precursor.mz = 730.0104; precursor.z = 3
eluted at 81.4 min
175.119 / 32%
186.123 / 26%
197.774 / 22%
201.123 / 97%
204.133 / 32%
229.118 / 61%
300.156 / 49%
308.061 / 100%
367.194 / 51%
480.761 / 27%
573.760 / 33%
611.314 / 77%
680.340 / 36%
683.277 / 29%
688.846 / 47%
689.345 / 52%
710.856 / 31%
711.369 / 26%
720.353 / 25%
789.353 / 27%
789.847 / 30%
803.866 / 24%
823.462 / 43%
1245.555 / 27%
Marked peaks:
201.123	a2
611.314	y5
229.118	b2
367.194	y3
300.156	b3
823.462	y7
204.133	y2
683.277	b11++
789.353	b13++
480.761	y8++
186.123	y2-H2O
Best hit: DIAFHSMC[Carbamidomethyl]EHHLVPFYGK
Confidence in the match: probable, 90%
Modified residues: carbamidomethylation on C8
Chemical formula: C100H142N26O26S2
Bonds covered: 7 of 17
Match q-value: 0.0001
Source protein: GTP cyclohydrolase 1 (folE, A0ABM5LY39)
Protein's organism: Bacillus atrophaeus
Neutral mass: 2187.009 Da

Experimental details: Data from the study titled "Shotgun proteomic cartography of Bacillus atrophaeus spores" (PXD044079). The material is from Bacillus atrophaeus ATCC 9372. Sample conditions: strain: ATCC 9372; material: spores; extract: SDS-PAGE single band, trypsin digest. The enzyme used for digestion was trypsin. Acquisition was done on Q Exactive HF.